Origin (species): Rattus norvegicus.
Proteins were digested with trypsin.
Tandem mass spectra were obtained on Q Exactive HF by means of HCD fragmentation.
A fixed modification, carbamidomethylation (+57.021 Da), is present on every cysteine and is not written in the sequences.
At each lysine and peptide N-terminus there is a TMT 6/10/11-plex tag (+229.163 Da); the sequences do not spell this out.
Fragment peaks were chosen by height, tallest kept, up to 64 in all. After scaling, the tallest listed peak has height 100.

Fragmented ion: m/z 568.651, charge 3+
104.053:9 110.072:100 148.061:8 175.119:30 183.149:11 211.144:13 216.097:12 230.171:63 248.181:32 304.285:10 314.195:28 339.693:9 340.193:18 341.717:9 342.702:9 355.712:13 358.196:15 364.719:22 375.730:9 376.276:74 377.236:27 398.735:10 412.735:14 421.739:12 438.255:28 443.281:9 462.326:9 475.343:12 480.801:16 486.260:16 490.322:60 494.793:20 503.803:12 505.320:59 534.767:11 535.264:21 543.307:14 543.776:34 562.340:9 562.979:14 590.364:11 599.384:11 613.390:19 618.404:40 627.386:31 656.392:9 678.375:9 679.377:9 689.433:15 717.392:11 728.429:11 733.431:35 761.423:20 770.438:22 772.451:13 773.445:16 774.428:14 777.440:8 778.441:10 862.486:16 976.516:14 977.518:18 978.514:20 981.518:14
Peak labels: 110.072 imm. H, 216.097 int TN, 230.171 tag ion, 314.195 b3++, 355.712 b4-H2O++, 364.719 b4++, 376.276 y1, 377.236 b1, 412.735 b5-H2O++, 421.739 b5++, 462.326 a2, 486.260 b6++, 490.322 b2, 505.320 y2, 534.767 b7-H2O++, 535.264 b7-NH3++, 543.776 b7++, 562.979 precursor-NH3+++, 599.384 a3, 618.404 y3, 627.386 b3, 728.429 b4, 733.431 y4, 862.486 y5, 976.516 y6
Hits:
1. FIHTNEDLEK - very strong, 99%
Elemental formula: C71[13C]8H124N16[15N]2O23 | Matched intensity: 58% | Bonds covered: 9 of 9 | Precursor neutral mass: 1702.931 Da | Residues the ladder does not order: none